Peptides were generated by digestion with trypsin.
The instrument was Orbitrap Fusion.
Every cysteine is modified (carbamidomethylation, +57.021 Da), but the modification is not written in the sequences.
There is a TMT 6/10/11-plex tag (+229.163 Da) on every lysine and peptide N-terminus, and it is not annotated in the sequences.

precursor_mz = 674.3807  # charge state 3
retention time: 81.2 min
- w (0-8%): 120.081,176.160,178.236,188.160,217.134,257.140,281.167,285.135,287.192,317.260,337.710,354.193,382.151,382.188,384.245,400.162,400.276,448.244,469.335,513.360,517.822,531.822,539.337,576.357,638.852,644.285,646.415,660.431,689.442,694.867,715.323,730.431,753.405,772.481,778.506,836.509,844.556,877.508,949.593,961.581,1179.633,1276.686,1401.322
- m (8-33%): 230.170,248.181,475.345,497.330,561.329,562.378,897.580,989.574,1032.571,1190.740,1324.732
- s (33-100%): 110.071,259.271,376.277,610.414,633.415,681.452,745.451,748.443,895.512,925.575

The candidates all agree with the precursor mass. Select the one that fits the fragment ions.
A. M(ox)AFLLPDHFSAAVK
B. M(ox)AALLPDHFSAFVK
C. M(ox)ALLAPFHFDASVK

(C)
How many b and y ions match? 3 for A, 7 for B and 15 for C.

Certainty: firm, 99%
Ions assigned:
110.071,immonium H
120.081,immonium F
230.170,tag ion
257.140,int. FH-CO
285.135,int. FH
376.277,y1
382.188,int. PFH
384.245,b2-CH4SO
400.162,int. HFD
448.244,b2
475.345,y2
497.330,b3-CH4SO
561.329,b3
562.378,y3
610.414,b4-CH4SO
633.415,y4
638.852,y9 2+
644.285,int. PFHFD
681.452,b5-CH4SO
694.867,b10 2+
715.323,int. PFHFDA
730.431,y5-H2O
745.451,b5
748.443,y5
778.506,b6-CH4SO
877.508,y6-H2O
895.512,y6
925.575,b7-CH4SO
961.581,a7
989.574,b7
1032.571,y7
1179.633,y8
1276.686,y9
1324.732,b10-CH4SO
Probably mixed in: GLIFLAEK, 2+, precursor 674.93. Ions: b2 400.276, b3 513.360, y3 576.357, b4 660.431, y4 689.442, y5 836.509, b6 844.556, y6 949.593